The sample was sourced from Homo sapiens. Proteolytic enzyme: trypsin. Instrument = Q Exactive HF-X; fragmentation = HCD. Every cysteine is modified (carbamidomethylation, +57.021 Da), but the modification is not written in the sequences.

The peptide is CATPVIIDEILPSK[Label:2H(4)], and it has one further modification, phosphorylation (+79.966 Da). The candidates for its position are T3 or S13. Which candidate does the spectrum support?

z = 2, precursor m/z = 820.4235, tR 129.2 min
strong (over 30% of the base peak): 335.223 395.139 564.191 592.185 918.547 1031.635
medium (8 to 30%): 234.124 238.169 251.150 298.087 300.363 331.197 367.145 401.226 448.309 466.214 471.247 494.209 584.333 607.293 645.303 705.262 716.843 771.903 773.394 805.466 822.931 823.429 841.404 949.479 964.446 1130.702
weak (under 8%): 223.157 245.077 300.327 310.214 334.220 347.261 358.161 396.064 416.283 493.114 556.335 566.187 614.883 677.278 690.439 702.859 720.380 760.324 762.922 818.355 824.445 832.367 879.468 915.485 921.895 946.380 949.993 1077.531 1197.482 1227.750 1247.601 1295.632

There is a fit between y3 at 335.223, y8 at 918.547 and y9 at 1031.635 and T3, and none between y3 at 335.223, y8 at 918.547 and y9 at 1031.635 and S13. The residue carrying it is T3: CAT[Phospho]PVIIDEILPSK[Label:2H(4)].

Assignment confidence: 99%
Ions assigned: 238.169 y2, 310.214 internal-PVI, 335.223 y3, 358.161 internal-IDE, 448.309 y4, 471.247 internal-IIDE, 690.439 y6, 805.466 y7, 918.547 y8, 1031.635 y9, 1130.702 y10, 1227.750 y11